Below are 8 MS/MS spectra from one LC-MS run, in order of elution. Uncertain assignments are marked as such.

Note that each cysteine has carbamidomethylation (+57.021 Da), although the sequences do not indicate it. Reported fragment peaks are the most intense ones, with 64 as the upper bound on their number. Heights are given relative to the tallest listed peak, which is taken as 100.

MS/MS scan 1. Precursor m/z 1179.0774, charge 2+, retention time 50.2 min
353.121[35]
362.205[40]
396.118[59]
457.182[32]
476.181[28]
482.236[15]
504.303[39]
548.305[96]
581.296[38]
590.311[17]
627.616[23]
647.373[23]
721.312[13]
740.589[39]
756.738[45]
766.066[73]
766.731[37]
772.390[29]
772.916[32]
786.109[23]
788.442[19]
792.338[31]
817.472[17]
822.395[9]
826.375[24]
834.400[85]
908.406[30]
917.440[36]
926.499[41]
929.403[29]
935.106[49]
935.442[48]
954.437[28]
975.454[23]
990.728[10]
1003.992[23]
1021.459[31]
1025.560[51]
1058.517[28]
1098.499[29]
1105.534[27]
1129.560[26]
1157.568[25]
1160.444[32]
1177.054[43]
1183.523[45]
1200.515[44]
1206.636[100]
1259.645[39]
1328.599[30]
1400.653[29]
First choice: LESGGYNLTYETPDGLVSVQSK 0.90
Modified residues: none
Mass error: -1.4 ppm
Matched intensity: 25%
Fragment assignments:
353.121[35] "n/a"
362.205[40] "y3"
396.118[59] "n/a"
457.182[32] "n/a"
476.181[28] "n/a"
482.236[15] "n/a"
504.303[39] "n/a"
548.305[96] "y5"
581.296[38] "n/a"
590.311[17] "n/a"
627.616[23] "n/a"
647.373[23] "y6"
721.312[13] "b7"
740.589[39] "n/a"
756.738[45] "n/a"
766.066[73] "n/a"
766.731[37] "n/a"
772.390[29] "n/a"
772.916[32] "n/a"
786.109[23] "n/a"
788.442[19] "n/a"
792.338[31] "n/a"
817.472[17] "y8"
822.395[9] "n/a"
826.375[24] "n/a"
834.400[85] "b8"
908.406[30] "n/a"
917.440[36] "b9-H2O"
926.499[41] "n/a"
929.403[29] "n/a"
935.106[49] "n/a"
935.442[48] "b9"
954.437[28] "n/a"
975.454[23] "n/a"
990.728[10] "n/a"
1003.992[23] "n/a"
1021.459[31] "n/a"
1025.560[51] "n/a"
1058.517[28] "n/a"
1098.499[29] "b10"
1105.534[27] "n/a"
1129.560[26] "n/a"
1157.568[25] "n/a"
1160.444[32] "n/a"
1177.054[43] "n/a"
1183.523[45] "n/a"
1200.515[44] "n/a"
1206.636[100] "n/a"
1259.645[39] "y12"
1328.599[30] "b12"
1400.653[29] "n/a"

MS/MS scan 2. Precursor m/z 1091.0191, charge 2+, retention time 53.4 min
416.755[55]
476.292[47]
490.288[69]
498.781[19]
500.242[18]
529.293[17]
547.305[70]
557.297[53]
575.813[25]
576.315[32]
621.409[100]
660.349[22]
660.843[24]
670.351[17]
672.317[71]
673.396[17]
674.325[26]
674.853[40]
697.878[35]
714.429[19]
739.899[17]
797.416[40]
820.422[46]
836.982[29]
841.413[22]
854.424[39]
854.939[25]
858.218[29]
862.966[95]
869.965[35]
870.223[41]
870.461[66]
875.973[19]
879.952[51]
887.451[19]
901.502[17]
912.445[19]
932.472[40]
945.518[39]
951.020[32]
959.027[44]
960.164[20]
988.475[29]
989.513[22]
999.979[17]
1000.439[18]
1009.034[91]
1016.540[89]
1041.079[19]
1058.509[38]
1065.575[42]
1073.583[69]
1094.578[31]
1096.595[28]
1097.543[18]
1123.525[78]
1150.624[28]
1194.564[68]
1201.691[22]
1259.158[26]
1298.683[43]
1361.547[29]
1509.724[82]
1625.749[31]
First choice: SVEQLDPAFAPTEYELESR 0.60 / something unlisted 0.40
Fragment assignments:
416.755[55] "n/a"
476.292[47] "n/a"
490.288[69] "n/a"
498.781[19] "n/a"
500.242[18] "n/a"
529.293[17] "n/a"
547.305[70] "n/a"
557.297[53] "b5"
575.813[25] "n/a"
576.315[32] "n/a"
621.409[100] "n/a"
660.349[22] "n/a"
660.843[24] "n/a"
670.351[17] "n/a"
672.317[71] "b6"
673.396[17] "n/a"
674.325[26] "n/a"
674.853[40] "n/a"
697.878[35] "n/a"
714.429[19] "n/a"
739.899[17] "n/a"
797.416[40] "n/a"
820.422[46] "n/a"
836.982[29] "n/a"
841.413[22] "n/a"
854.424[39] "n/a"
854.939[25] "n/a"
858.218[29] "n/a"
862.966[95] "n/a"
869.965[35] "n/a"
870.223[41] "n/a"
870.461[66] "n/a"
875.973[19] "n/a"
879.952[51] "n/a"
887.451[19] "n/a"
901.502[17] "n/a"
912.445[19] "n/a"
932.472[40] "n/a"
945.518[39] "n/a"
951.020[32] "n/a"
959.027[44] "n/a"
960.164[20] "n/a"
988.475[29] "n/a"
989.513[22] "n/a"
999.979[17] "n/a"
1000.439[18] "n/a"
1009.034[91] "n/a"
1016.540[89] "n/a"
1041.079[19] "n/a"
1058.509[38] "b10"
1065.575[42] "n/a"
1073.583[69] "n/a"
1094.578[31] "n/a"
1096.595[28] "n/a"
1097.543[18] "n/a"
1123.525[78] "y9"
1150.624[28] "n/a"
1194.564[68] "y10"
1201.691[22] "n/a"
1259.158[26] "n/a"
1298.683[43] "n/a"
1361.547[29] "n/a"
1509.724[82] "y13"
1625.749[31] "n/a"

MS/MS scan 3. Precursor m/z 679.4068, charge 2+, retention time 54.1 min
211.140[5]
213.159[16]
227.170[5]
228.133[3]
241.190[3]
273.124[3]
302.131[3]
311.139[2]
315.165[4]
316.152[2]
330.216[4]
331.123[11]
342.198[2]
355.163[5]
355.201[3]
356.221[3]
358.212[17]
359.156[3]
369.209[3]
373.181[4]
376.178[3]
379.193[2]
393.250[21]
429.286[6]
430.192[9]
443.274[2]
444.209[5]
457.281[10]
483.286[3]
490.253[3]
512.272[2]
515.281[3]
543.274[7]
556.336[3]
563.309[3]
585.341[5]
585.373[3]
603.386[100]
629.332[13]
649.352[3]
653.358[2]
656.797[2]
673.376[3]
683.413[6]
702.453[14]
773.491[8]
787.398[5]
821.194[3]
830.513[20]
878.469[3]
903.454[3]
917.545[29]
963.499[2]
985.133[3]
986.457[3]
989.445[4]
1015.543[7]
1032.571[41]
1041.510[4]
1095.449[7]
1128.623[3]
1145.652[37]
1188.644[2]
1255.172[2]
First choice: VIIDSGAVPLFVK 0.99
Modified residues: none
Mass error: -1.9 ppm
Matched intensity: 66%
Fragment assignments:
211.140[5] "n/a"
213.159[16] "b2"
227.170[5] "n/a"
228.133[3] "int. GAV"
241.190[3] "n/a"
273.124[3] "n/a"
302.131[3] "n/a"
311.139[2] "n/a"
315.165[4] "int. SGAV"
316.152[2] "int. IDS"
330.216[4] "n/a"
331.123[11] "int. DSGA"
342.198[2] "n/a"
355.163[5] "n/a"
355.201[3] "n/a"
356.221[3] "n/a"
358.212[17] "int. PLF"
359.156[3] "n/a"
369.209[3] "n/a"
373.181[4] "n/a"
376.178[3] "n/a"
379.193[2] "n/a"
393.250[21] "y3"
429.286[6] "n/a"
430.192[9] "n/a"
443.274[2] "n/a"
444.209[5] "n/a"
457.281[10] "int. VPLF"
483.286[3] "n/a"
490.253[3] "n/a"
512.272[2] "n/a"
515.281[3] "n/a"
543.274[7] "n/a"
556.336[3] "n/a"
563.309[3] "n/a"
585.341[5] "n/a"
585.373[3] "n/a"
603.386[100] "y5"
629.332[13] "n/a"
649.352[3] "n/a"
653.358[2] "n/a"
656.797[2] "n/a"
673.376[3] "n/a"
683.413[6] "n/a"
702.453[14] "y6"
773.491[8] "y7"
787.398[5] "n/a"
821.194[3] "n/a"
830.513[20] "y8"
878.469[3] "n/a"
903.454[3] "n/a"
917.545[29] "y9"
963.499[2] "n/a"
985.133[3] "n/a"
986.457[3] "n/a"
989.445[4] "n/a"
1015.543[7] "y10-NH3"
1032.571[41] "y10"
1041.510[4] "n/a"
1095.449[7] "n/a"
1128.623[3] "y11-NH3"
1145.652[37] "y11"
1188.644[2] "n/a"
1255.172[2] "n/a"

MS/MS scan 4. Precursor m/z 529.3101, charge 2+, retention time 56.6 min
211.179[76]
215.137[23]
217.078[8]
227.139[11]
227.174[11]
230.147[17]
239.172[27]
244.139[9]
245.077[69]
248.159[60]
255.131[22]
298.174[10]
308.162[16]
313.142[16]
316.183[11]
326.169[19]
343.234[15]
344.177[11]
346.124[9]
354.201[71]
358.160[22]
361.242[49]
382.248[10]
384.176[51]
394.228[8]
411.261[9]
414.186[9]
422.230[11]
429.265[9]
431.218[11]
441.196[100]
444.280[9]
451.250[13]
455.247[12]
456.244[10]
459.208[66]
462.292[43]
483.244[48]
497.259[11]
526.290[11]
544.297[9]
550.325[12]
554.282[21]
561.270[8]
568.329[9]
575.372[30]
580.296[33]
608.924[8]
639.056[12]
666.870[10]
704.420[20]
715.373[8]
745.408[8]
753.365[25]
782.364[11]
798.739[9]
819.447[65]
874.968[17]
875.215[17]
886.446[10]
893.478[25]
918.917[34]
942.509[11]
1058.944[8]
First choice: VKPGWKGGTK 0.90
Modified residues: none
Mass error: -2.2 ppm
Matched intensity: 7%
Fragment assignments:
211.179[76] "n/a"
215.137[23] "n/a"
217.078[8] "n/a"
227.139[11] "n/a"
227.174[11] "n/a"
230.147[17] "y2-H2O"
239.172[27] "n/a"
244.139[9] "n/a"
245.077[69] "n/a"
248.159[60] "y2"
255.131[22] "n/a"
298.174[10] "n/a"
308.162[16] "n/a"
313.142[16] "n/a"
316.183[11] "n/a"
326.169[19] "n/a"
343.234[15] "n/a"
344.177[11] "n/a"
346.124[9] "n/a"
354.201[71] "n/a"
358.160[22] "n/a"
361.242[49] "n/a"
382.248[10] "b4"
384.176[51] "n/a"
394.228[8] "n/a"
411.261[9] "n/a"
414.186[9] "n/a"
422.230[11] "n/a"
429.265[9] "n/a"
431.218[11] "n/a"
441.196[100] "n/a"
444.280[9] "n/a"
451.250[13] "n/a"
455.247[12] "n/a"
456.244[10] "n/a"
459.208[66] "n/a"
462.292[43] "n/a"
483.244[48] "n/a"
497.259[11] "n/a"
526.290[11] "n/a"
544.297[9] "n/a"
550.325[12] "b5-H2O"
554.282[21] "n/a"
561.270[8] "n/a"
568.329[9] "b5"
575.372[30] "n/a"
580.296[33] "n/a"
608.924[8] "n/a"
639.056[12] "n/a"
666.870[10] "n/a"
704.420[20] "n/a"
715.373[8] "n/a"
745.408[8] "n/a"
753.365[25] "n/a"
782.364[11] "n/a"
798.739[9] "n/a"
819.447[65] "n/a"
874.968[17] "n/a"
875.215[17] "n/a"
886.446[10] "n/a"
893.478[25] "n/a"
918.917[34] "n/a"
942.509[11] "n/a"
1058.944[8] "n/a"

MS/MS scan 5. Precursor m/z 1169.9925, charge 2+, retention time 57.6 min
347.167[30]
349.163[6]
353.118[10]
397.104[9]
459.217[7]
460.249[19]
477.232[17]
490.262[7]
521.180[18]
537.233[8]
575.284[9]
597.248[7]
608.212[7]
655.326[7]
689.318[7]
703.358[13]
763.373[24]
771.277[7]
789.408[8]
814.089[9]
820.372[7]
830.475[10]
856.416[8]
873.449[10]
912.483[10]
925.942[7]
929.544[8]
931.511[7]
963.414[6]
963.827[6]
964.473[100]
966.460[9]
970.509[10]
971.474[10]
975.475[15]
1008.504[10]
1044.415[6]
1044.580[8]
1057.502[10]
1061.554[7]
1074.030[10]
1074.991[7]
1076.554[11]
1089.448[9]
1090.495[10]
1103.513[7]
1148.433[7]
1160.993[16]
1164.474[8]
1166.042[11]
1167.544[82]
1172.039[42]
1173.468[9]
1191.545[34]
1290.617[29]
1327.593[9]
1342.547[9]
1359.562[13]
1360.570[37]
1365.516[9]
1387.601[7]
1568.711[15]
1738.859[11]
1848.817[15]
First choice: SCCLSYDYVTDDATDLLGDR 0.99
Modified residues: only the fixed ones
Mass error: -1.1 ppm
Matched intensity: 24%
Fragment assignments:
347.167[30] "y3"
349.163[6] "n/a"
353.118[10] "n/a"
397.104[9] "n/a"
459.217[7] "n/a"
460.249[19] "y4"
477.232[17] "n/a"
490.262[7] "n/a"
521.180[18] "b4"
537.233[8] "y10-NH3(2+)"
575.284[9] "n/a"
597.248[7] "n/a"
608.212[7] "b5"
655.326[7] "n/a"
689.318[7] "n/a"
703.358[13] "n/a"
763.373[24] "n/a"
771.277[7] "b6"
789.408[8] "y7"
814.089[9] "n/a"
820.372[7] "n/a"
830.475[10] "n/a"
856.416[8] "n/a"
873.449[10] "n/a"
912.483[10] "n/a"
925.942[7] "n/a"
929.544[8] "n/a"
931.511[7] "n/a"
963.414[6] "n/a"
963.827[6] "n/a"
964.473[100] "n/a"
966.460[9] "n/a"
970.509[10] "n/a"
971.474[10] "n/a"
975.475[15] "y9"
1008.504[10] "n/a"
1044.415[6] "n/a"
1044.580[8] "n/a"
1057.502[10] "n/a"
1061.554[7] "n/a"
1074.030[10] "n/a"
1074.991[7] "n/a"
1076.554[11] "n/a"
1089.448[9] "n/a"
1090.495[10] "y10"
1103.513[7] "n/a"
1148.433[7] "b9"
1160.993[16] "p-H2O(2+)"
1164.474[8] "n/a"
1166.042[11] "n/a"
1167.544[82] "n/a"
1172.039[42] "n/a"
1173.468[9] "n/a"
1191.545[34] "y11"
1290.617[29] "y12"
1327.593[9] "n/a"
1342.547[9] "n/a"
1359.562[13] "n/a"
1360.570[37] "n/a"
1365.516[9] "n/a"
1387.601[7] "n/a"
1568.711[15] "y14"
1738.859[11] "n/a"
1848.817[15] "n/a"

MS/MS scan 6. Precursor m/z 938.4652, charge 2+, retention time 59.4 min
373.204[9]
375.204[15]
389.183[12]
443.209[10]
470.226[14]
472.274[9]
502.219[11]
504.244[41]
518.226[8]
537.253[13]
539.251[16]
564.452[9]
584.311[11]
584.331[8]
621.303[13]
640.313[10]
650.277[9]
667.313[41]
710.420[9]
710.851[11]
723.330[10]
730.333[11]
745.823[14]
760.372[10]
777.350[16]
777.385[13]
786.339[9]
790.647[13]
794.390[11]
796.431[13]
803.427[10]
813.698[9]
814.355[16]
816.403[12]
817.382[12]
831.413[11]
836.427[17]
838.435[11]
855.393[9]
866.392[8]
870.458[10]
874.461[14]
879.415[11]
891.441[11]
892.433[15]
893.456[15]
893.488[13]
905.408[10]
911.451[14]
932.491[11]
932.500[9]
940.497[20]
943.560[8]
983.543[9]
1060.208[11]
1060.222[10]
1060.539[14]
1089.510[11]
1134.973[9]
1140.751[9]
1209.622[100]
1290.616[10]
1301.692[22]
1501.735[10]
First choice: VFQEYPYIFASAGDLR 0.90
Modified residues: none
Mass error: -2.4 ppm
Matched intensity: 28%
Fragment assignments:
373.204[9] "n/a"
375.204[15] "b3"
389.183[12] "n/a"
443.209[10] "n/a"
470.226[14] "n/a"
472.274[9] "n/a"
502.219[11] "n/a"
504.244[41] "b4"
518.226[8] "int. QEYP"
537.253[13] "n/a"
539.251[16] "n/a"
564.452[9] "n/a"
584.311[11] "n/a"
584.331[8] "n/a"
621.303[13] "n/a"
640.313[10] "n/a"
650.277[9] "b5-NH3"
667.313[41] "b5"
710.420[9] "n/a"
710.851[11] "n/a"
723.330[10] "n/a"
730.333[11] "n/a"
745.823[14] "n/a"
760.372[10] "n/a"
777.350[16] "n/a"
777.385[13] "n/a"
786.339[9] "n/a"
790.647[13] "n/a"
794.390[11] "n/a"
796.431[13] "n/a"
803.427[10] "n/a"
813.698[9] "n/a"
814.355[16] "n/a"
816.403[12] "n/a"
817.382[12] "n/a"
831.413[11] "n/a"
836.427[17] "y8"
838.435[11] "n/a"
855.393[9] "n/a"
866.392[8] "n/a"
870.458[10] "n/a"
874.461[14] "n/a"
879.415[11] "n/a"
891.441[11] "n/a"
892.433[15] "n/a"
893.456[15] "n/a"
893.488[13] "n/a"
905.408[10] "n/a"
911.451[14] "n/a"
932.491[11] "y9-NH3"
932.500[9] "n/a"
940.497[20] "n/a"
943.560[8] "n/a"
983.543[9] "n/a"
1060.208[11] "n/a"
1060.222[10] "n/a"
1060.539[14] "n/a"
1089.510[11] "n/a"
1134.973[9] "n/a"
1140.751[9] "n/a"
1209.622[100] "y11"
1290.616[10] "n/a"
1301.692[22] "n/a"
1501.735[10] "y13"

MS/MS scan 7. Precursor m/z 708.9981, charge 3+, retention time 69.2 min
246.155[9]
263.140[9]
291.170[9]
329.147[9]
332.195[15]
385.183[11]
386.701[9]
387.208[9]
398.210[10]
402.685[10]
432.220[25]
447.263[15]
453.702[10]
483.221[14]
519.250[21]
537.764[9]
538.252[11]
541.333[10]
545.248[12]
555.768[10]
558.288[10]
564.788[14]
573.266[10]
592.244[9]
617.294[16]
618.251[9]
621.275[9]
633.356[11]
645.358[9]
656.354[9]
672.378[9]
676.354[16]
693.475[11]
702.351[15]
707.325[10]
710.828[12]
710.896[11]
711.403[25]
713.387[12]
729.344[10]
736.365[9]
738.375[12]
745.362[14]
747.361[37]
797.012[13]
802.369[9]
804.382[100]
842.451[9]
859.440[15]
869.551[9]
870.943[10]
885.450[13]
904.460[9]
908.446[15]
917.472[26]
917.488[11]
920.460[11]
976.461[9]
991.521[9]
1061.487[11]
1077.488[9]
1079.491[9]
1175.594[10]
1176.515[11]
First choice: NDGTITFAQEMLGDLSGEAR 0.90
Modified residues: none
Mass error: -3.2 ppm
Matched intensity: 31%
Fragment assignments:
246.155[9] "y2"
263.140[9] "n/a"
291.170[9] "n/a"
329.147[9] "int. AQE"
332.195[15] "n/a"
385.183[11] "n/a"
386.701[9] "n/a"
387.208[9] "n/a"
398.210[10] "n/a"
402.685[10] "n/a"
432.220[25] "y4"
447.263[15] "n/a"
453.702[10] "n/a"
483.221[14] "b5-H2O"
519.250[21] "y5"
537.764[9] "n/a"
538.252[11] "n/a"
541.333[10] "n/a"
545.248[12] "n/a"
555.768[10] "n/a"
558.288[10] "n/a"
564.788[14] "n/a"
573.266[10] "n/a"
592.244[9] "n/a"
617.294[16] "n/a"
618.251[9] "n/a"
621.275[9] "n/a"
633.356[11] "n/a"
645.358[9] "n/a"
656.354[9] "n/a"
672.378[9] "n/a"
676.354[16] "n/a"
693.475[11] "n/a"
702.351[15] "n/a"
707.325[10] "n/a"
710.828[12] "n/a"
710.896[11] "n/a"
711.403[25] "n/a"
713.387[12] "n/a"
729.344[10] "y7-H2O"
736.365[9] "n/a"
738.375[12] "n/a"
745.362[14] "n/a"
747.361[37] "y7"
797.012[13] "n/a"
802.369[9] "b8-H2O"
804.382[100] "y8"
842.451[9] "n/a"
859.440[15] "n/a"
869.551[9] "n/a"
870.943[10] "n/a"
885.450[13] "n/a"
904.460[9] "n/a"
908.446[15] "n/a"
917.472[26] "y9"
917.488[11] "n/a"
920.460[11] "n/a"
976.461[9] "n/a"
991.521[9] "n/a"
1061.487[11] "n/a"
1077.488[9] "b10"
1079.491[9] "n/a"
1175.594[10] "n/a"
1176.515[11] "n/a"

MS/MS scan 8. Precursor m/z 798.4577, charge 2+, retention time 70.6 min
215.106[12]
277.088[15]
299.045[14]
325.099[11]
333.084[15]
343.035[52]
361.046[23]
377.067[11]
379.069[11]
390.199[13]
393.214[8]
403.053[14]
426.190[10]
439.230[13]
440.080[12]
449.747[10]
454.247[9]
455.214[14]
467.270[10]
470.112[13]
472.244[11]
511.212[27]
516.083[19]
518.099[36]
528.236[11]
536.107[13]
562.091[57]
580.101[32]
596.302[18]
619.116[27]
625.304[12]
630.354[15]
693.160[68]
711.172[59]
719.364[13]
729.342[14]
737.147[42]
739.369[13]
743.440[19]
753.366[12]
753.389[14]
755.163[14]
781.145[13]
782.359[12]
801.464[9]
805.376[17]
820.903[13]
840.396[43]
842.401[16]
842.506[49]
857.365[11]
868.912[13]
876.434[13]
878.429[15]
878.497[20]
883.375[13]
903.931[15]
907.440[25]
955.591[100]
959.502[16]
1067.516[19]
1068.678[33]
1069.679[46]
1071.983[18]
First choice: GQENVLLVLDQVLR 0.90
Modified residues: none
Mass error: -2.1 ppm
Matched intensity: 19%
Fragment assignments:
215.106[12] "n/a"
277.088[15] "n/a"
299.045[14] "n/a"
325.099[11] "n/a"
333.084[15] "n/a"
343.035[52] "n/a"
361.046[23] "n/a"
377.067[11] "n/a"
379.069[11] "n/a"
390.199[13] "n/a"
393.214[8] "n/a"
403.053[14] "n/a"
426.190[10] "n/a"
439.230[13] "n/a"
440.080[12] "n/a"
449.747[10] "n/a"
454.247[9] "n/a"
455.214[14] "n/a"
467.270[10] "n/a"
470.112[13] "n/a"
472.244[11] "n/a"
511.212[27] "b5-NH3"
516.083[19] "n/a"
518.099[36] "n/a"
528.236[11] "b5"
536.107[13] "n/a"
562.091[57] "n/a"
580.101[32] "n/a"
596.302[18] "n/a"
619.116[27] "n/a"
625.304[12] "n/a"
630.354[15] "y5"
693.160[68] "n/a"
711.172[59] "n/a"
719.364[13] "n/a"
729.342[14] "n/a"
737.147[42] "n/a"
739.369[13] "n/a"
743.440[19] "y6"
753.366[12] "n/a"
753.389[14] "n/a"
755.163[14] "n/a"
781.145[13] "n/a"
782.359[12] "n/a"
801.464[9] "n/a"
805.376[17] "n/a"
820.903[13] "n/a"
840.396[43] "n/a"
842.401[16] "n/a"
842.506[49] "y7"
857.365[11] "n/a"
868.912[13] "n/a"
876.434[13] "n/a"
878.429[15] "n/a"
878.497[20] "n/a"
883.375[13] "n/a"
903.931[15] "n/a"
907.440[25] "n/a"
955.591[100] "y8"
959.502[16] "n/a"
1067.516[19] "n/a"
1068.678[33] "y9"
1069.679[46] "n/a"
1071.983[18] "n/a"

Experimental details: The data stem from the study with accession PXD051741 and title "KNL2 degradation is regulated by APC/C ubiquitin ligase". The sample was taken from Arabidopsis thaliana. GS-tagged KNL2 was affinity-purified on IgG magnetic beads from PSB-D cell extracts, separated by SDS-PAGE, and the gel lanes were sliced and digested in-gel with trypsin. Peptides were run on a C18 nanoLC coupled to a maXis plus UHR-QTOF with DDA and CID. Sample details: extract: IgG bead affinity purification, in-gel tryptic digest. The protease used was trypsin. Data were collected on maXis.